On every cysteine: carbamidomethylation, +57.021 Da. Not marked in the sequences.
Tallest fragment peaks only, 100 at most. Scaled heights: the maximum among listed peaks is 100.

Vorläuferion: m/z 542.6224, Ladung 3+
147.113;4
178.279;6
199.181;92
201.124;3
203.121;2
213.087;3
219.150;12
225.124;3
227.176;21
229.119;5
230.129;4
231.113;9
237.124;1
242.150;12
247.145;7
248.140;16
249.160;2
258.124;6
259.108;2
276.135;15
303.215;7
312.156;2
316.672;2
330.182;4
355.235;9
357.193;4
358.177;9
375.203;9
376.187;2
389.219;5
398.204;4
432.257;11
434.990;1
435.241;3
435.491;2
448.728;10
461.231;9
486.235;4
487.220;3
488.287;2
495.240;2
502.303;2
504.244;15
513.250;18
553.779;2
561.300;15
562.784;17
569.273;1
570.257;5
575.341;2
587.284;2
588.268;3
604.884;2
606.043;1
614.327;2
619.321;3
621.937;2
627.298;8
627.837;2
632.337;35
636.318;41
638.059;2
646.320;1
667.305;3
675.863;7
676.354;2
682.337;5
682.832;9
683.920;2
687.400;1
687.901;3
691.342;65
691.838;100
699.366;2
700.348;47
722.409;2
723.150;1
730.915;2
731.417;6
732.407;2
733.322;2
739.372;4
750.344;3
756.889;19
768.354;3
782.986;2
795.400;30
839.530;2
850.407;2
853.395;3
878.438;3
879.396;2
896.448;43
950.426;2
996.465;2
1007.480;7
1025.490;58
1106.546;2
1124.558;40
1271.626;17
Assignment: IIQFVETYAEERK 99%
Mods: none
Chemical formula: C74H116N18O23
Error: -0.4 ppm
Source protein: 5'-3' DNA helicase ZGRF1 (ZGRF1, Q86YA3)
Residues: 371-383
Protein's organism: Homo sapiens
Measured neutral mass: 1624.845 Da
Residues the ladder does not order: none
Assigned peaks: y1 = 147.113, y2 = 303.215, y3 = 432.257, y4 = 561.300, y5 = 632.337, y5++ = 316.672, y6 = 795.400, y6++ = 398.204, y7 = 896.448, y7++ = 448.728, y8 = 1025.490, y8++ = 513.250, y9 = 1124.558, y9++ = 562.784, y10 = 1271.626, y10++ = 636.318, y11++ = 700.348, y12++ = 756.889, b2 = 227.176, b3 = 355.235, b4 = 502.303, y5-H2O = 614.327, y7-H2O = 878.438, y8-H2O = 1007.480, y8-H2O++ = 504.244, y9-H2O = 1106.546, y9-H2O++ = 553.779, y11-H2O++ = 691.342, y11-NH3++ = 691.838, a2 = 199.181, VE-CO internal = 201.124, FV-CO internal = 219.150, VE internal = 229.119, IQ internal = 242.150, FV internal = 247.145, QF-CO internal = 248.140, QF internal = 276.135, FVE-H2O internal = 358.177, QFV internal = 375.203, FVE internal = 376.187, IQF internal = 389.219, AEER internal = 486.235, IQFV internal = 488.287

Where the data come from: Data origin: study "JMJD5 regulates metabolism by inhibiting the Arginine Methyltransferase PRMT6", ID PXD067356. Species listed for the study: Homo sapiens and Mus musculus. Sample details: genotype: JMJD5 catalytically dead mutant. Enzymatic digestion was performed using trypsin. MS instrument: Orbitrap Fusion Lumos | fragmentation: HCD.